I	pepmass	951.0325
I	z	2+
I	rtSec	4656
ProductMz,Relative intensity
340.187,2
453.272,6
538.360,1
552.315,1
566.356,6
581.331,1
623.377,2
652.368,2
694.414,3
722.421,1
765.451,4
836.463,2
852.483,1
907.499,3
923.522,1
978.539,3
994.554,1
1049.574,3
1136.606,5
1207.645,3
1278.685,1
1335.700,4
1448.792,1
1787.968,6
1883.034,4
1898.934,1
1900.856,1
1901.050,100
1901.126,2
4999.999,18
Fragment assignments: 552.315 is y4, 722.421 is y6 +GL, 836.463 is y7 +N, 907.499 is y8 +A, 978.539 is y9 +A, 1049.574 is y10 +A, 1136.606 is y11 +S, 1207.645 is y12 +A, 1278.685 is y13 +A, 1335.700 is y14 +G, 1448.792 is y15 +I, 1787.968 is y18 +PLE, 453.272 is b4, 566.356 is b5 +I, 623.377 is b6 +G, 694.414 is b7 +A, 765.451 is b8 +A, 852.483 is b9 +S, 923.522 is b10 +A, 994.554 is b11 +A, 538.360 is a5, 1901.050 is prec, 340.187 is internal PLE, 581.331 is internal PLEIGA
Candidate sequences: {"IPLEIGAASAAANGLTLYR": "near certain"}
Modified residues: none; Precursor mass error: +4.5 ppm; Share of listed intensity explained: 85%; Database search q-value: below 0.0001; Observed mass: 1900.050 Da; Stretches of unproven order: P2-E4, G14-L15, T16-R19

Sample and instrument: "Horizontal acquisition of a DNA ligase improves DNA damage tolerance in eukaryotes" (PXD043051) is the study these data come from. organism=Adineta vaga. The sample: material: whole animal soluble protein extract. Peptides were produced with trypsin as the protease. These spectra were measured on timsTOF Pro.